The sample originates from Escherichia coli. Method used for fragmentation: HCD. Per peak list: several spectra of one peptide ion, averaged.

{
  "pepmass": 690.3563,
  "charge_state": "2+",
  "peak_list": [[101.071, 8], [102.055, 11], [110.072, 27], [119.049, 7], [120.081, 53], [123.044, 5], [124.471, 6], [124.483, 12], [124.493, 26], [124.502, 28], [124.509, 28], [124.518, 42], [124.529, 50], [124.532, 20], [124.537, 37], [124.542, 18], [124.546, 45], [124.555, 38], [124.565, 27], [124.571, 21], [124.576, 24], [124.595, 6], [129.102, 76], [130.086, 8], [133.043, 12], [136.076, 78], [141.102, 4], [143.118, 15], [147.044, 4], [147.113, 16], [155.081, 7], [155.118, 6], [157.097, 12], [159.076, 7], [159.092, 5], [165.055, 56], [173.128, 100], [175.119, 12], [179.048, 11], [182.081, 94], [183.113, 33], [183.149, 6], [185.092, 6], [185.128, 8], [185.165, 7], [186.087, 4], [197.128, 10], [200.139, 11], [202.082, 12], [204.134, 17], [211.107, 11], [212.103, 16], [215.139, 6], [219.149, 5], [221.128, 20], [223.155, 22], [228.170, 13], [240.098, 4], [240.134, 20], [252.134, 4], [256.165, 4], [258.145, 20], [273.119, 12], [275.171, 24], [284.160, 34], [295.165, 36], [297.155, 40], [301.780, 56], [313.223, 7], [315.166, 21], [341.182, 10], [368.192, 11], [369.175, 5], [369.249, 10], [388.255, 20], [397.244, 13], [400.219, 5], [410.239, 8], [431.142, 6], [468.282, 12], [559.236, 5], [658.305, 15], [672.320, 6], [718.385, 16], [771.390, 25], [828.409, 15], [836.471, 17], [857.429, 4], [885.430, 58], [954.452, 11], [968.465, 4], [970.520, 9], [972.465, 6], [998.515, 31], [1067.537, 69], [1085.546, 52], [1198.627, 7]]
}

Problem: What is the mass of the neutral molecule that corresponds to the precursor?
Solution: 1378.698 Da [(m/z − 1.00728) × 2].

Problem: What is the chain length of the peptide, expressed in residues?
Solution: The peptide is 13 residues long.

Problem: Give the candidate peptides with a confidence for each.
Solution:
* VKGDEELGGISIY | 99%

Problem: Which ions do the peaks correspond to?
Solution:
102.055: Imm-E
136.076: Imm-Y
182.081: y1
228.170: b2
240.134: internal-GIS-H2O
258.145: internal-GIS
295.165: y2
315.166: internal-GGIS
400.219: b4
431.142: internal-GDEE
658.305: b6
771.390: b7
828.409: b8
857.429: a9
885.430: b9
970.520: a10
998.515: b10
1067.537: b11-H2O
1085.546: b11
1198.627: b12

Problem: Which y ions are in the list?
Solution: y1 and y2.

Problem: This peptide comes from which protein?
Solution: Lipopolysaccharide export system permease protein LptG (lptG, P0ADC6), residues 166 to 178.

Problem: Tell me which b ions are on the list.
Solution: b2, b4, b6, b7, b8, b9, b10, b11 and b12.